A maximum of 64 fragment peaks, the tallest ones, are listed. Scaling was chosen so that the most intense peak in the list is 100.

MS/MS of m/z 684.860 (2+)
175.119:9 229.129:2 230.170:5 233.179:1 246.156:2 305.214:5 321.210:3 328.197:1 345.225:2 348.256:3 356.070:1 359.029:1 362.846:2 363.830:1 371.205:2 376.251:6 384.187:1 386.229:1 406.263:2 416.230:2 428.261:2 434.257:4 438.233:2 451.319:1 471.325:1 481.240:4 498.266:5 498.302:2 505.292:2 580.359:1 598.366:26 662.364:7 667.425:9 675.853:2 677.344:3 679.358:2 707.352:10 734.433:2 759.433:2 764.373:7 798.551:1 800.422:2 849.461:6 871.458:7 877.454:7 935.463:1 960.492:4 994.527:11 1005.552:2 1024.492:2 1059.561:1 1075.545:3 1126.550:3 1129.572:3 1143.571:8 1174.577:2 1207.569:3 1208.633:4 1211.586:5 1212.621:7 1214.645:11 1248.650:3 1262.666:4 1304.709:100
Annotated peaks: 175.119 y1, 229.129 y2-NH3, 246.156 y2, 305.214 tag ion, 328.197 y3-NH3, 345.225 y3, 406.263 a1, 428.261 y4-CH4SO, 434.257 b1, 505.292 b2, 598.366 y6-CH4SO, 662.364 y6, 675.853 precursor-H2O²⁺, 679.358 a4, 707.352 b4, 764.373 b5, 800.422 y8-CH4SO, 849.461 a6, 871.458 y9-CH4SO, 877.454 b6, 935.463 y9, 960.492 b7-CH4SO, 1024.492 b7, 1059.561 b8-CH4SO
Possible sequences: {"(tmtpro)-EASDGIM(ox)VAR": "99%"}
Modifications: a TMTpro tag on the N-terminus and oxidation on M7 | Formula: C50[13C]7H98N14[15N]2O20S | Calculated mass: 1367.7040 Da | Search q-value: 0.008 | Protein match: Pyruvate kinase PKM (Pkm, P52480) | Protein positions: 285-294 | Neutral mass: 1367.705 Da | Cleavage: one end was not made by the enzyme | Stretches of unproven order: S3-D4

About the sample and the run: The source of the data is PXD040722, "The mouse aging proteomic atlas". The sample derives from Mus musculus. Conditions of this sample: strain: C57BL/6J; genotype: wild type; mixed in run: ages 6, 15, 24 and 30 months. Cleaved with trypsin. Mass spectrometer: Orbitrap Fusion Lumos.